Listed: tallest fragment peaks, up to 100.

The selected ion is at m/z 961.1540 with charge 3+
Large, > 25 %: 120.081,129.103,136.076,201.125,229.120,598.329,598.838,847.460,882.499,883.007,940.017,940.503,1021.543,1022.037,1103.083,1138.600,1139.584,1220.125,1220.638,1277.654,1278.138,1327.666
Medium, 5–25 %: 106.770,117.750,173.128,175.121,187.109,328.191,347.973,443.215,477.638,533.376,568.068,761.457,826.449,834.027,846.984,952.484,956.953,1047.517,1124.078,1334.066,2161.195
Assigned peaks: y1 +R 175.121, y11++ 598.329, y16++ 846.984, y17++ +A 882.499, y18++ +D 940.017, y19++ +Y 1021.543, y20++ +Y 1103.083, y21++ +A 1138.600, y22++ +Y 1220.125, y23++ +D 1277.654, b2 +DL 229.120, b3 +V 328.191, b4 +D 443.215, b19++ 1047.517, a2 201.125, immonium Y 136.076, y17++ M+1 883.007, y19++ M+1 1022.037
Proposed sequence: DLVDYAYYDAGDIVLPPGRVQESLGR (confidence 0.90)
PTMs: none; Precursor mass error: +3.7 ppm; Backbone bonds with an ion: 12 of 25; Protein match: Agmatinase (SAMN02745219_03049, A0A1M6L4I3); Protein positions: 65-90; Residues the ladder does not order: D1-L2, G11-L15, P16-R19, V20-G25

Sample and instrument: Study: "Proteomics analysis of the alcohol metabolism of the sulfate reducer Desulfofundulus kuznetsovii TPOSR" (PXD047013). The sample derives from Desulfofundulus sp. TPOSR. Recorded for this sample: strain: TPOSR (DSM 110707); genome: GCF_011393055.1; material: cells; treatment: lactate (20 mM) as electron donor; time: mid-exponential phase. Proteins were digested with trypsin. The instrument was Orbitrap Exploris 480, and the fragmentation method was HCD.